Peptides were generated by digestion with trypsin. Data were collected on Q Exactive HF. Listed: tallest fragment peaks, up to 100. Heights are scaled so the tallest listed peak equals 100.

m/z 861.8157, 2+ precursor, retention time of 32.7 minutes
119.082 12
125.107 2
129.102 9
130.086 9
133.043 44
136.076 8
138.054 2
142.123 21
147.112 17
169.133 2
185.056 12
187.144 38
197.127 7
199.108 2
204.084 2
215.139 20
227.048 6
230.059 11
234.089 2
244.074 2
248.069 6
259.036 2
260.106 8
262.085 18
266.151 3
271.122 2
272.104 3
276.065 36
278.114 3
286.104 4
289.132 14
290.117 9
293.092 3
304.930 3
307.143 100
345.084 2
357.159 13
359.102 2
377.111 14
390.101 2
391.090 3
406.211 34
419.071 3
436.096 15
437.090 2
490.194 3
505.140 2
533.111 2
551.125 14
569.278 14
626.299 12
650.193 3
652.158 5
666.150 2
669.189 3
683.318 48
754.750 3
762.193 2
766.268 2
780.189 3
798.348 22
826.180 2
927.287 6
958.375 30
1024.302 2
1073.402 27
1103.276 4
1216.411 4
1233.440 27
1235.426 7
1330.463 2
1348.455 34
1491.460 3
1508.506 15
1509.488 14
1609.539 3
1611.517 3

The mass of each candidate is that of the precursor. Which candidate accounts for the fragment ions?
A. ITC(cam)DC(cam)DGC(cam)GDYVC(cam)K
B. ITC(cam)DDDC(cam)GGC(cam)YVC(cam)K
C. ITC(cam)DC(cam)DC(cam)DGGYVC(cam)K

Best fit: C
Matched b and y ions stand at 13 for A, 11 for B and 16 for C.

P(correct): 99%
Interpreted peaks:
m/z 307.143: y2
m/z 683.318: y6
m/z 133.043: imm. C(cam)
m/z 187.144: a2
m/z 276.065: internal-C(cam)D
m/z 1348.455: y11
m/z 406.211: y3
m/z 958.375: y8
m/z 1233.440: y10
m/z 1073.402: y9
m/z 798.348: y7
m/z 215.139: b2
m/z 262.085: internal-TC(cam)
m/z 147.112: y1
m/z 436.096: internal-C(cam)DC(cam)
m/z 1508.506: y12
m/z 377.111: internal-TC(cam)D
m/z 569.278: y4
m/z 289.132: y2-H2O
m/z 551.125: internal-C(cam)DC(cam)D
m/z 357.159: b3-H2O
m/z 626.299: y5
m/z 129.102: y1-H2O
m/z 130.086: y1-NH3
m/z 290.117: y2-NH3
m/z 260.106: internal-VC(cam)
m/z 136.076: imm. Y
m/z 197.127: b2-H2O
m/z 248.069: internal-C(cam)D-CO
m/z 1216.411: y10-NH3
m/z 754.750: y12 2+
m/z 490.194: b4
m/z 391.090: internal-DC(cam)D
m/z 1491.460: y12-NH3
m/z 1609.539: y13
m/z 278.114: internal-GGY
m/z 1330.463: y11-H2O
m/z 359.102: internal-TC(cam)D-H2O
m/z 244.074: internal-TC(cam)-H2O
m/z 234.089: internal-TC(cam)-CO